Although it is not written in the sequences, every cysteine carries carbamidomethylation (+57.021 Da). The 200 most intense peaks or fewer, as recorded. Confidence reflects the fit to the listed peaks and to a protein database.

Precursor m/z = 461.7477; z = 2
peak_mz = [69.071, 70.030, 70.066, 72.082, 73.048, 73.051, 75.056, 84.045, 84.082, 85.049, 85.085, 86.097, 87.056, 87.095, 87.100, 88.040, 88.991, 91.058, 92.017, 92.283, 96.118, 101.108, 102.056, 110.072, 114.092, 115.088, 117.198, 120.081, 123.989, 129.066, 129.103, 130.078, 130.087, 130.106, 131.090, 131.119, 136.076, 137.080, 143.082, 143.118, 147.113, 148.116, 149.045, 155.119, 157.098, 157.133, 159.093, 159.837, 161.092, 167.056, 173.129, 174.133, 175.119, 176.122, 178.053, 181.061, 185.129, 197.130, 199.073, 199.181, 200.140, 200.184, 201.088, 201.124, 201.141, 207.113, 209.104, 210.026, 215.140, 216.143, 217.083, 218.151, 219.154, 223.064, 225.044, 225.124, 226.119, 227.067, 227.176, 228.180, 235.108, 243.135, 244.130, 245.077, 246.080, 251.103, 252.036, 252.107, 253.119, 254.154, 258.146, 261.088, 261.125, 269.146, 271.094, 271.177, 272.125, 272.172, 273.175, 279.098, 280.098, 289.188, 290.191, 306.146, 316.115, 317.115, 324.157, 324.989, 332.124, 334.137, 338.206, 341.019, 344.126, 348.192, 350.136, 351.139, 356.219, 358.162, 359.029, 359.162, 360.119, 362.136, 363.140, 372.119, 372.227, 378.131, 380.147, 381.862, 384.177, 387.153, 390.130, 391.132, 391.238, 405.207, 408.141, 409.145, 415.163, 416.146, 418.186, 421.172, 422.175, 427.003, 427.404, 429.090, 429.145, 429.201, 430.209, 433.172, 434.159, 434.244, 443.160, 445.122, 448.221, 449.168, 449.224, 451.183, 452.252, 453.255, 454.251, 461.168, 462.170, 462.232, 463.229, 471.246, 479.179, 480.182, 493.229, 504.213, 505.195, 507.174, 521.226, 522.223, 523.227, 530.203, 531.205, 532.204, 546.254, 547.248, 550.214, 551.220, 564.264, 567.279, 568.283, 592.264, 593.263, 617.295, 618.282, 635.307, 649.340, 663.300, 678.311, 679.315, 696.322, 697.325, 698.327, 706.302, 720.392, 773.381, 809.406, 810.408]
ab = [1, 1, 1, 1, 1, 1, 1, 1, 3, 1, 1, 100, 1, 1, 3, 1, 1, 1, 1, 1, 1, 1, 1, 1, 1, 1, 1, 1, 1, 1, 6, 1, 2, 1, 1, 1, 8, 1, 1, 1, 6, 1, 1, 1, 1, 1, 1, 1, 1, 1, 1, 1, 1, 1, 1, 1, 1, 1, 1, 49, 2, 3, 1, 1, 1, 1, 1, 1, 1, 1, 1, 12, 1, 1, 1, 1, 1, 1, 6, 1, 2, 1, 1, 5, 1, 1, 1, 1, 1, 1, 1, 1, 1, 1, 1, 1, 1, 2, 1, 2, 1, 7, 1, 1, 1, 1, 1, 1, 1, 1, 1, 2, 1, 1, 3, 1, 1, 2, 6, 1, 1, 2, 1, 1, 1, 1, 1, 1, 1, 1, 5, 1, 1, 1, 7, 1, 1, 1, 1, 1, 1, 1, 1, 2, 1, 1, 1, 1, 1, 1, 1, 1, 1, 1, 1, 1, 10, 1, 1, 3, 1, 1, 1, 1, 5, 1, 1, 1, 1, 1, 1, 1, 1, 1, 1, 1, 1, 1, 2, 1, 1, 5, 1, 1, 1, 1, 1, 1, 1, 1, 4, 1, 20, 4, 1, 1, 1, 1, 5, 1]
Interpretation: LIEDYAAK
Posterior probability: 99%
Modifications: none
Molecular formula: C42H67N9O14
Mass error: +0.1 ppm
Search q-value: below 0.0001
Order taken from the database: none
Annotated peaks:
ion	m/z
Imm-E-H2O	84.045
Imm-K-NH3	84.082
Imm-E-H2O isotope	85.049
Imm-K-NH3 isotope	85.085
Imm-L/I	86.097
Imm-L/I isotope	87.100
Imm-D	88.040
Imm-K	101.108
Imm-E	102.056
AA-CO internal	115.088
y1-H2O	129.103
y1-NH3	130.087
y1-H2O isotope	130.106
y1-NH3 isotope	131.090
Imm-Y	136.076
Imm-Y isotope	137.080
AA internal	143.082
y1	147.113
y1 isotope	148.116
a2	199.181
y2-H2O	200.140
a2 isotope	200.184
y2-NH3	201.124
YA-CO internal	207.113
IE-CO internal	215.140
IE-CO internal isotope	216.143
ED-CO internal	217.083
y2	218.151
y2 isotope	219.154
IE-H2O internal	225.124
ED-H2O internal	227.067
b2	227.176
b2 isotope	228.180
YA internal	235.108
IE internal	243.135
ED internal	245.077
ED internal isotope	246.080
DY-CO internal	251.103
DY-CO internal isotope	252.107
y3-H2O	271.177
DY internal	279.098
y3	289.188
y3 isotope	290.191
YAA internal	306.146
b3-H2O	338.206
DYA internal	350.136
DYA internal isotope	351.139
b3	356.219
IED internal	358.162
IED internal isotope	359.162
EDY-H2O internal	390.130
EDY-H2O internal isotope	391.132
y7++	405.207
EDY internal	408.141
EDY internal isotope	409.145
DYAA internal	421.172
DYAA internal isotope	422.175
y4-H2O	434.244
y4	452.252
y4 isotope	453.255
b4	471.246
EDYA internal	479.179
EDYA internal isotope	480.182
IEDY internal	521.226
y5	567.279
y5 isotope	568.283
y6-H2O	678.311
y6-H2O isotope	679.315
y6	696.322
y6 isotope	697.325
y6 2nd isotope	698.327
y7	809.406
y7 isotope	810.408

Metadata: Biological source: Fusarium graminearum. Conditions of this sample: extract: stress granule-enriched fraction. Proteins were cut into peptides with trypsin. MS used: Q Exactive.